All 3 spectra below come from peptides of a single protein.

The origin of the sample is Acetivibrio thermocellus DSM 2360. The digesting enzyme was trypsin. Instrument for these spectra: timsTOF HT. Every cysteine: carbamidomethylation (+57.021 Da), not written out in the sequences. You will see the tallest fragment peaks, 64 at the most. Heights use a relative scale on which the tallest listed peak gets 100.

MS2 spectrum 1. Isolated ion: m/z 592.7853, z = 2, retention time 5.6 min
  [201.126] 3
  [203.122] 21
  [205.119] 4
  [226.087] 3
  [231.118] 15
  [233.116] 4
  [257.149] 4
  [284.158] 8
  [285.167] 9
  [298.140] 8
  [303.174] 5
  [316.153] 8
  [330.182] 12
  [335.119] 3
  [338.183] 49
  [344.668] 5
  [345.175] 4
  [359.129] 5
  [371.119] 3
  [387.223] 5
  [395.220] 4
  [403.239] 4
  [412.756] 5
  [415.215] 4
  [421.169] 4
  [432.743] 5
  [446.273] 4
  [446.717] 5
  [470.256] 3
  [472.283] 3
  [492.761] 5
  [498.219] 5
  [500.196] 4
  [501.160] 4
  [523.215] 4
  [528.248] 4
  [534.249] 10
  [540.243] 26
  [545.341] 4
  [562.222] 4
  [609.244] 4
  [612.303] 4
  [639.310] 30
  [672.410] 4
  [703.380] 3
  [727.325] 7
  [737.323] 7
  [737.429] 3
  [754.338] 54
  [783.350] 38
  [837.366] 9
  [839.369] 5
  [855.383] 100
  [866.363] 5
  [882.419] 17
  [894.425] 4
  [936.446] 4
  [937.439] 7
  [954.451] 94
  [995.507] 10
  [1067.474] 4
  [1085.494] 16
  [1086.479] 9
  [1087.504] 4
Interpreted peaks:
338.183	y2 +YR
540.243	y4 +SD
639.310	y5 +V
754.338	y6 +D
855.383	y7 +T
954.451	y8 +V
1085.494	y9 +M
231.118	b2 +VM
330.182	b3 +V
523.215	y4-NH3
837.366	y7-H2O
936.446	y8-H2O
937.439	y8-NH3
1067.474	y9-H2O
534.249	y9-H2O 2+
528.248	b5-H2O
203.122	a2
298.140	internal VTD-H2O
316.153	internal VTD
Match: VMVTDVSDYR (0.99)

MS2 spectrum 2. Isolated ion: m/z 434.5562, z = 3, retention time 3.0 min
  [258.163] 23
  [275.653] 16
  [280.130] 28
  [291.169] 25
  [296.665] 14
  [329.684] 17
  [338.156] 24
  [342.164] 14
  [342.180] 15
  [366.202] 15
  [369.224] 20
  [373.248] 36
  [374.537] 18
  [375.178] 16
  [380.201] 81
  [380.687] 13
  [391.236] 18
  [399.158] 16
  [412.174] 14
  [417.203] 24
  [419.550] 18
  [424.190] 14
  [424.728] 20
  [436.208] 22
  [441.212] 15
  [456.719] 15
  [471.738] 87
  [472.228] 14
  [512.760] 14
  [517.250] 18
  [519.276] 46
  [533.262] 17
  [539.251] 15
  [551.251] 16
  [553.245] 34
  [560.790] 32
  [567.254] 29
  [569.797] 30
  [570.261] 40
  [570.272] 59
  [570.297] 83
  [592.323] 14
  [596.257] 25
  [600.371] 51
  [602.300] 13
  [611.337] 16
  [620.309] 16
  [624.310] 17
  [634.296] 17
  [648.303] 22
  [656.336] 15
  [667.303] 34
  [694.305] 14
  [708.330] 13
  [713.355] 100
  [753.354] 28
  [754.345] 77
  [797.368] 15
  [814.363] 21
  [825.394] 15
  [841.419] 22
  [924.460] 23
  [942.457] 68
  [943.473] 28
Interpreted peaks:
291.169	y3 +SGK
519.276	y5 +EV
656.336	y6 +H
713.355	y7 +G
841.419	y8 +Q
942.457	y9 +T
471.738	y9 2+
569.797	y11 2+ +PV
380.201	y11 3+
456.719	b8 2+
924.460	y9-H2O
512.760	y10-NH3 2+
560.790	y11-H2O 2+
342.180	b3-H2O
Match: YPVTQGHEVSGK (0.99)

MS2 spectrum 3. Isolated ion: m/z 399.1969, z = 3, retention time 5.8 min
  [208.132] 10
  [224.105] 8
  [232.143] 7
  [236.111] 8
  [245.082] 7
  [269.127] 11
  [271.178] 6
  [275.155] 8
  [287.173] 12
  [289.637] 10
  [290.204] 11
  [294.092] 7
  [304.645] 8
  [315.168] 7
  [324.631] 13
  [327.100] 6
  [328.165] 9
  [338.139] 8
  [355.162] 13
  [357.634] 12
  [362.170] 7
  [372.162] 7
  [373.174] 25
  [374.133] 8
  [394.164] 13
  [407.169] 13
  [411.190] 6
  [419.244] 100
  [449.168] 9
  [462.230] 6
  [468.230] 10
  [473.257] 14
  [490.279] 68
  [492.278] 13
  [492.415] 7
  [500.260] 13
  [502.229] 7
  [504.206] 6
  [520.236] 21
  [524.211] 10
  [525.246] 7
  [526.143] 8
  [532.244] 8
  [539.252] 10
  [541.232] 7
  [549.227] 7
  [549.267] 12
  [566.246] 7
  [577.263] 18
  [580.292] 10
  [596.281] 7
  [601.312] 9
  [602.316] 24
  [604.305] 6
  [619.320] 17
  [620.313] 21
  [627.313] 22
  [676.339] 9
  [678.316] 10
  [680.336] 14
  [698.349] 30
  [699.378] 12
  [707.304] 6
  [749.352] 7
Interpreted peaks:
419.244	y3 +MLR
490.279	y4 +A
619.320	y5 +E
676.339	y6 +G
373.174	b3 +KED
520.236	b4 +F
577.263	b5 +G
271.178	y2-NH3
473.257	y4-NH3
601.312	y5-H2O
525.246	y9-H2O 2+
355.162	b3-H2O
502.229	b4-H2O
549.267	a5
449.168	internal EDFG
Match: KEDFGEAMLR (0.99)

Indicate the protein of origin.
Alcohol dehydrogenase GroES domain protein (Cthe_0388, A3DCE7).

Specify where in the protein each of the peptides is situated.
YPVTQGHEVSGK (53-64), VMVTDVSDYR (188-197), KEDFGEAMLR (214-223).

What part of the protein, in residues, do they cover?
Coverage 9% (32/344 residues).